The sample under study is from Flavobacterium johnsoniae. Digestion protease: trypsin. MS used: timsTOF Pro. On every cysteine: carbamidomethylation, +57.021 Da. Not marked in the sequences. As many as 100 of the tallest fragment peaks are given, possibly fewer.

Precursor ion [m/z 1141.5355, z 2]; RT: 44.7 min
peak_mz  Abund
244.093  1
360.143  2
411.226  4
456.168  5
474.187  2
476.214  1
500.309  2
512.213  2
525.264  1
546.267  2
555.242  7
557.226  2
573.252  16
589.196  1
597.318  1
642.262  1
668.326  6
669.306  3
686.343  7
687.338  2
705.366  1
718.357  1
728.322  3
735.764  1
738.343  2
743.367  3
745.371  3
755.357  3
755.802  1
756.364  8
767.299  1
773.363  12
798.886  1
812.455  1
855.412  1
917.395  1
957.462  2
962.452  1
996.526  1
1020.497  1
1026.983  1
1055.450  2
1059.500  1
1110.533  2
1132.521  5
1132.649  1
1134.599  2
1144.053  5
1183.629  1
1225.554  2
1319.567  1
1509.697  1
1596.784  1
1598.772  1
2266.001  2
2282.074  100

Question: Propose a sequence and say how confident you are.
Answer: ETENVLSPSTGGGYFFANYTK
Reliability: 0.99

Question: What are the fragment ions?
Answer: p+ (2282.074), b(5)+ (573.252), b(7)+ (773.363), b(5)-H2O+ (555.242), b(6)+ (686.343), b(6)-H2O+ (668.326), p-H2O++ (1132.521), b(4)-H2O+ (456.168), y(3)+ (411.226), y(14)++ (755.357), y(6)+ (743.367), a(7)+ (745.371), b(6)-NH3+ (669.306), b(4)+ (474.187), b(9)+ (957.462), y(9)+ (1110.533), b(3)+ (360.143), y(4)+ (525.264), y(14)+ (1509.697), y(15)++ (798.886), y(16)++ (855.412)

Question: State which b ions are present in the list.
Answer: b3, b4, b5, b6, b7 and b9.